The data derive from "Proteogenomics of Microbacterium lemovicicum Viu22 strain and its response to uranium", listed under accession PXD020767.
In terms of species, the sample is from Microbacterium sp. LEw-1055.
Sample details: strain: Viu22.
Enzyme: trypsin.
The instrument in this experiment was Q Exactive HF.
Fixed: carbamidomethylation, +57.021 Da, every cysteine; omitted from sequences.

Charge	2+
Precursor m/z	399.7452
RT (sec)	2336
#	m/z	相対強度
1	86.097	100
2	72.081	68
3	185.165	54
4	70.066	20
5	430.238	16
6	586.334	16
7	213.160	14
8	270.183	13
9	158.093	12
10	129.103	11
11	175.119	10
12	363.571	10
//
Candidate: VIGVPTGR (very high, 98%)
Modified residues: none | Chemical formula: C35H63N11O10 | Bonds covered: 4 of 7 | Measured neutral mass: 797.476 Da
Fragment assignments: 175.12 = y1 +R; 430.24 = y4 +PTG; 586.33 = y6 +GV; 213.16 = b2 +VI; 270.18 = b3 +G; 158.09 = y1-NH3; 185.17 = a2; 70.07 = imm P; 72.08 = imm V; 86.10 = imm L/I